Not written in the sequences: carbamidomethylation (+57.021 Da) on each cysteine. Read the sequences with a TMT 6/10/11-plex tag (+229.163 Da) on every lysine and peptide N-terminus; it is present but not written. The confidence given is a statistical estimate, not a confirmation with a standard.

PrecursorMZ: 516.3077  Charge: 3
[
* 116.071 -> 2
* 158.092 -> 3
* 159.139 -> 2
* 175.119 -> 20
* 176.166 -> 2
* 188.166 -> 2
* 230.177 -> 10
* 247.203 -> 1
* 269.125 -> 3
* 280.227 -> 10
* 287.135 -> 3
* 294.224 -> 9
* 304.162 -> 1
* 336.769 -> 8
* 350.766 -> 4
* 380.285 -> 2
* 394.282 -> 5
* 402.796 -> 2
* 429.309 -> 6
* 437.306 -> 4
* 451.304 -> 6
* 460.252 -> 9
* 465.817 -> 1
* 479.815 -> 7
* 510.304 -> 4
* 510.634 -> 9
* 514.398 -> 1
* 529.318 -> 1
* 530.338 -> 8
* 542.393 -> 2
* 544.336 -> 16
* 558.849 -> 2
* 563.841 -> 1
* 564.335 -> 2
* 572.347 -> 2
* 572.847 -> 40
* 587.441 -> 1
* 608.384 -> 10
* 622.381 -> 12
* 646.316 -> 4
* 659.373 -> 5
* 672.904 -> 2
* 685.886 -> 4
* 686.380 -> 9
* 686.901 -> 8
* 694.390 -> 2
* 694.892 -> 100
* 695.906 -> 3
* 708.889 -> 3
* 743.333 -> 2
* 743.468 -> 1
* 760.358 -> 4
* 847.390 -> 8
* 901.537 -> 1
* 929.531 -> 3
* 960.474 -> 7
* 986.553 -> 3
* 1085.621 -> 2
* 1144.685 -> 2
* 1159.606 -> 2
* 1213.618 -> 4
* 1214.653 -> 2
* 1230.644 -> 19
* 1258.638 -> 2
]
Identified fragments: y1 +R = 175.119; y2 +E = 304.162; y4 +GV = 460.252; y6 +GE = 646.316; y7 +N = 760.358; y8 +S = 847.390; y9 +I = 960.474; b1 +K = 587.441; b1^2 = 294.224; b2^2 +I = 350.766; b3^2 +S = 394.282; b4^2 +N = 451.304; b5^2 +G = 479.815; b6^2 +E = 544.336; b7 +G = 1144.685; b7^2 = 572.847; b8^2 +V = 622.381; b9^2 +E = 686.901; y1-NH3 = 158.092; y2-NH3 = 287.135; y7-NH3 = 743.333; b7-H2O^2 = 563.841; b7-NH3^2 = 564.335; precursor-H2O^3 = 510.304; precursor-NH3^3 = 510.634
Candidate: KISNGEGVER
Estimated probability: 0.99
Error: +8.5 ppm; Explained intensity: 43%; Bonds covered: 9 of 9; Species: Escherichia coli; Residues the ladder does not order: none

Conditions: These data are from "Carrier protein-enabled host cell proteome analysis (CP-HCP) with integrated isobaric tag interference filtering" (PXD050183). Taxonomy: Escherichia coli. Sample conditions: strain: DH5-alpha; material: cell lysate digest; medium: LB broth. The protease here was trypsin. Spectra were recorded on Orbitrap Fusion using HCD fragmentation.